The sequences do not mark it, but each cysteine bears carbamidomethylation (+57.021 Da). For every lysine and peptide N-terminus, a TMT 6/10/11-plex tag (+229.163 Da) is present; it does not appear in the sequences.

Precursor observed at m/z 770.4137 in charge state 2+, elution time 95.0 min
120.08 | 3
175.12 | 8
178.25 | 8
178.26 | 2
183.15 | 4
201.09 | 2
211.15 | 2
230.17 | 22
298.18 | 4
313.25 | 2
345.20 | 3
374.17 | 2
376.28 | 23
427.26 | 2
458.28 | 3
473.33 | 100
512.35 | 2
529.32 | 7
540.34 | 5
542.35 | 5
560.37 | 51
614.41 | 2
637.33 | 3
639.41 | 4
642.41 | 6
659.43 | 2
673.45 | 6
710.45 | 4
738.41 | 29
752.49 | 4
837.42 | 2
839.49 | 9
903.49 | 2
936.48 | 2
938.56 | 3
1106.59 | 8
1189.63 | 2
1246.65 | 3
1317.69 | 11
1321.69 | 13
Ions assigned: 175.12 is y1 +R; 637.33 is y5; 837.42 is y7 +AE; 936.48 is y8 +V; 1106.59 is y10 +GL; 903.49 is b7; 374.17 is y3-NH3; 1189.63 is y11-CH4SO; 427.26 is b3-CH4SO; 540.34 is b4-CH4SO; 639.41 is b5-CH4SO; 710.45 is b6-CH4SO; 839.49 is b7-CH4SO; 938.56 is b8-CH4SO; 738.41 is prec-CH4SO^2; 120.08 is immonium F; 230.17 is tag ion
Peptide: GM(+15.99)GLVAEVFSER
Probability: 90%
Not ruled out: none in contention
Molecular formula: C64[13C]4H111N16[15N]O21S
Mass error: +10.6 ppm
Intensity explained: 29%
Bonds covered: 5 of 11
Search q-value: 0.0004
Source protein: Amidophosphoribosyltransferase (purF, B8FP02)
Location: 59-70
Observed mass: 1538.813 Da
Stretches of unproven order: G1-M2, G3-L4, A6-E7, V8-E11

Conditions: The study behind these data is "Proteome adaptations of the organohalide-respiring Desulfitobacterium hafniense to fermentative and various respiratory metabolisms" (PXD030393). The specimen is from Desulfitobacterium hafniense DCB-2. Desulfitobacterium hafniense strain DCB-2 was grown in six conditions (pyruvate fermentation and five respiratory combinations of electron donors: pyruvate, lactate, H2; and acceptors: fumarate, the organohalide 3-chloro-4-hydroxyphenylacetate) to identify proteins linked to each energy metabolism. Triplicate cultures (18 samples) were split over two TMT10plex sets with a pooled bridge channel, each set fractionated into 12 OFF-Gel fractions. Experimental condition: strain: DCB-2; material: cells; extract: OFF-Gel peptide fraction; fraction: 02. The peptides come from proteins digested with trypsin. The measurements used Orbitrap Fusion Lumos as the mass spectrometer and HCD for fragmentation.